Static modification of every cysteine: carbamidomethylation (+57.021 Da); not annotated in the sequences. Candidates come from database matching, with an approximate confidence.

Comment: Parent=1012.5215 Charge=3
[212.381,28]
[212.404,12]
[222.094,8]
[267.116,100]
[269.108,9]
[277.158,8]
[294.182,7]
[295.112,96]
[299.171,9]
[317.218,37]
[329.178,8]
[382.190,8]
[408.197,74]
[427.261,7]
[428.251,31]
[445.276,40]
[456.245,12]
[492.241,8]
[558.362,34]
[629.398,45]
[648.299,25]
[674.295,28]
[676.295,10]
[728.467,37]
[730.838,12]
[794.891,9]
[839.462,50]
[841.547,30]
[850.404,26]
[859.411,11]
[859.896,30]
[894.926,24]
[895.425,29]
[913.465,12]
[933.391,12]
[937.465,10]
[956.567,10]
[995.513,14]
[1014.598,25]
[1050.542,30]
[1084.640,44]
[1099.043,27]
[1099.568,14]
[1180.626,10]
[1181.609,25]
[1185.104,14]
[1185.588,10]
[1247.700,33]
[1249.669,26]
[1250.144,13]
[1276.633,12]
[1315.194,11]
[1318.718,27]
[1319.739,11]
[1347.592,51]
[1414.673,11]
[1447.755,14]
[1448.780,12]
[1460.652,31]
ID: MYLMHAADREEIKEAYAGDIVALQGLK
ID confidence: 90%
Explained intensity: 67% | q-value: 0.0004 | Observed mass: 3034.543 Da
Peak assignments: a2 = 267.116; b2 = 295.112; b3 = 408.197; b11 = 1347.592; y6 = 629.398; y11 = 1084.640; y4 = 445.276; y7 = 728.467; y3 = 317.218; y5 = 558.362; y12 = 1247.700; b12 = 1460.652; y4-NH3 = 428.251; y8 = 841.547; b15++ iso1 = 895.425; b11++ = 674.295; y13 = 1318.718; b14-H2O++ = 850.404; a5 = 648.299; b15++ = 894.926; b12++ = 730.838; b8 = 933.391; b14++ = 859.411; b5 = 676.295; y22++ = 1180.626; y9 = 956.567; b13++ = 794.891; int(MH) = 269.108; int(LQG) = 299.171; int(LMH) = 382.190

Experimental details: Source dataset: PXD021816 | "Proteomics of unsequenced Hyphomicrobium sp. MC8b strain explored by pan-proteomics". The sample was prepared from Hyphomicrobium sp. MC8b. Experimental condition: strain: MC8b; material: cells; medium: mineral minimal medium; time: exponential phase; genome: PRJEB40967. Cleavage enzyme: trypsin. Instrument: Q Exactive HF.